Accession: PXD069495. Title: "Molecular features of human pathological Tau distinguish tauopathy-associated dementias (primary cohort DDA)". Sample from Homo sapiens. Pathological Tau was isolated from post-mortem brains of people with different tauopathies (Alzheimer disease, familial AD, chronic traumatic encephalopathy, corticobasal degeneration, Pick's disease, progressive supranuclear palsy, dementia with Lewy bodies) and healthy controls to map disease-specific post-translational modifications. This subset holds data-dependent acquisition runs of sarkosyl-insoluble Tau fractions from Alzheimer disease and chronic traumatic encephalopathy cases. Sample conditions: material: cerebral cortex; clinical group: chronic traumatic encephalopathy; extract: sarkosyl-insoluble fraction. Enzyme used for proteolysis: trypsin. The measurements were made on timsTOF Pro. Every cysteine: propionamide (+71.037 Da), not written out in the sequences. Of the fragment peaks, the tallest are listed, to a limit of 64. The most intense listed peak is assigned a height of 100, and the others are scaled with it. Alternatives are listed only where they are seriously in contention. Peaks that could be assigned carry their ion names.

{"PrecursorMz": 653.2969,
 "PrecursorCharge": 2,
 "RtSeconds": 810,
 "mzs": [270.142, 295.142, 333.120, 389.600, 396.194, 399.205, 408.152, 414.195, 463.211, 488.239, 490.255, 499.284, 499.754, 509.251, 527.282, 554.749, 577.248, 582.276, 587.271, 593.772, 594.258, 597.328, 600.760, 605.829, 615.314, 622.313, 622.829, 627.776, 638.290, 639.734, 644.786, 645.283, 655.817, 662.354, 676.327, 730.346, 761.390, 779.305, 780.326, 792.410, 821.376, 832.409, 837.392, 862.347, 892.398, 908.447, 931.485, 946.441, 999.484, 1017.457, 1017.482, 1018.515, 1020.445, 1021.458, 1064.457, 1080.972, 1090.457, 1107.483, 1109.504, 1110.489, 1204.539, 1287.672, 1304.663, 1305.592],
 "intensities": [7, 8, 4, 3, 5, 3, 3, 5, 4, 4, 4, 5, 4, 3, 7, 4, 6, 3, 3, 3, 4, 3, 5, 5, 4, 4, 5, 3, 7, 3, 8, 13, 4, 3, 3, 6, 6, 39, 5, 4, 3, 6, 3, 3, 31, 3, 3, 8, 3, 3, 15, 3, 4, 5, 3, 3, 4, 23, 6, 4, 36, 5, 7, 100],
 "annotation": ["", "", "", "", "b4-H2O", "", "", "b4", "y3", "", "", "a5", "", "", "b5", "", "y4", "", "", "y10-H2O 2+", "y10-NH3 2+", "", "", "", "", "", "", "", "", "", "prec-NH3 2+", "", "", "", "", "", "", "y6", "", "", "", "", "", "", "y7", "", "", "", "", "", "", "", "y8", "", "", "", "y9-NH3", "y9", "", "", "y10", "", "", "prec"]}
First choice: TPSQLSDNNCR - 0.99
Mods: only the fixed ones; Calculated monoisotopic mass: 1304.5779 Da; Matched intensity: 56%; Backbone bonds with an ion: 7 of 10; Measured neutral mass: 1304.579 Da; Residues the ladder does not order: S6-D7, N9-R11